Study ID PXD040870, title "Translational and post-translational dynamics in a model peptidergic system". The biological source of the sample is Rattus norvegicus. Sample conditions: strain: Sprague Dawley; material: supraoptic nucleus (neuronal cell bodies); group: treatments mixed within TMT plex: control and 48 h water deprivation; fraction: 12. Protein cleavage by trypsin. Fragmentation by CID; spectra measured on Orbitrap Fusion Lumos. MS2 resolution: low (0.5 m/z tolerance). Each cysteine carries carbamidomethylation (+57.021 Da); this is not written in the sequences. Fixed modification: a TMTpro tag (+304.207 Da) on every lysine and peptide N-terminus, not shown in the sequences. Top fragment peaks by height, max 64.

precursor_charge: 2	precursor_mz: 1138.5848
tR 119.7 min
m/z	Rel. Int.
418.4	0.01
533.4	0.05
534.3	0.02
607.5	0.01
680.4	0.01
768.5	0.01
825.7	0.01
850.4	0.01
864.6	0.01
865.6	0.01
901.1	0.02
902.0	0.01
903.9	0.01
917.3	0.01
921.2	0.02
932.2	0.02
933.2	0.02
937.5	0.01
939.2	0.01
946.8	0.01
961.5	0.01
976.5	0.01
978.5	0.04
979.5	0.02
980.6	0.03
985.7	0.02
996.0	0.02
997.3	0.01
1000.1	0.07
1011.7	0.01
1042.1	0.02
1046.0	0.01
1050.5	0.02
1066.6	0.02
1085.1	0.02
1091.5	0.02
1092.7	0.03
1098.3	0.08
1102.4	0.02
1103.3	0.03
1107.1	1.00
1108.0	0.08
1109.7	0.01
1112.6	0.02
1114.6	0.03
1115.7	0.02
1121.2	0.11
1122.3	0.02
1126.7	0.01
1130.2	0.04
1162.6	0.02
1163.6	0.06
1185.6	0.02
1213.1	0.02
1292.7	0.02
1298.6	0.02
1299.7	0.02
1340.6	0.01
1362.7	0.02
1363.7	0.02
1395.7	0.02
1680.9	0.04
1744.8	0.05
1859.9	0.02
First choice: LDFSM[Oxidation]AEALNQEFLATR
Probability: 0.90
Molecular formula: C94[13C]7H159N23[15N]2O32S; Theoretical neutral mass: 2275.1479 Da; Mass error: +3.1 ppm; Explained intensity: 10%; Cleavages seen: 5 of 16; Precursor neutral mass: 2275.155 Da
Peak assignments: 533.4 -> b2 | 978.5 -> y8 | 1114.6 -> b7 | 985.7 -> b6 | 979.5 -> y8 iso1 | 1091.5 -> y9 | 1395.7 -> b10-17 | 1115.7 -> b7 iso1 | 534.3 -> b2 iso1